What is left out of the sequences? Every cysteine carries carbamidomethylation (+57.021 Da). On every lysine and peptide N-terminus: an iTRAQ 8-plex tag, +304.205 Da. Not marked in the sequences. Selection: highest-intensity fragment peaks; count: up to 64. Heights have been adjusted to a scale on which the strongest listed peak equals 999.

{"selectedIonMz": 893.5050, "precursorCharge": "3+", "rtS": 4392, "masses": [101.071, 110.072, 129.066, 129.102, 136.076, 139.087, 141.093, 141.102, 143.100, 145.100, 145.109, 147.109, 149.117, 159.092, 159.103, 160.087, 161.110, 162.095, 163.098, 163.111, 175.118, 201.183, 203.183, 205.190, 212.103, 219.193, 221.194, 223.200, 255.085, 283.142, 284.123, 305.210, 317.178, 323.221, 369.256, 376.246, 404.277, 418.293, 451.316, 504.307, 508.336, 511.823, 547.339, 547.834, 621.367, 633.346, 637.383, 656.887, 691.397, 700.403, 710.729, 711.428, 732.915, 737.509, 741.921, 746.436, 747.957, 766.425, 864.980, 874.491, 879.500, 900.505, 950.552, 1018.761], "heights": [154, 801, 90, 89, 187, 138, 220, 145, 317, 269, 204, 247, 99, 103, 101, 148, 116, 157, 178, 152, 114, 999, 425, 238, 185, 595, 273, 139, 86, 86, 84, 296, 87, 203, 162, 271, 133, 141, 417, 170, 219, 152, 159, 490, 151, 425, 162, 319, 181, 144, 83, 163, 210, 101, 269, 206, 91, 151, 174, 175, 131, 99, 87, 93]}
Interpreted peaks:
mz,ion
451.316,y1 +K
508.336,y2 +G
637.383,y3 +E
766.425,y4 +E
879.500,y5 +L
737.509,b1 +K
369.256,b1++
547.834,b4++ +LQ[+0.9840]D
621.367,b5++ +F
656.887,b6++ +A
700.403,b7++ +S
864.980,b10++ +TVE
900.505,b11++ +A
691.397,b7-H2O++
741.921,b8-H2O++
305.210,whole tag
Possible identities:
1) KLQ[+0.9840]DFASTVEALEEGK - strong
Calculated monoisotopic mass: 2677.4942 Da
Error: -0.4 ppm
Share of listed intensity explained: 26%
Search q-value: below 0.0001
Protein match: Myosin-11 (MYH11, P35749)
Position in protein: 1379-1394
Organism: Homo sapiens

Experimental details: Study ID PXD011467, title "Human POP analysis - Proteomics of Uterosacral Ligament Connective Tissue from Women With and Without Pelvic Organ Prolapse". The material is from Homo sapiens. Sample details: material: uterosacral ligament connective tissue. The digestion used trypsin. The instrument was Q Exactive.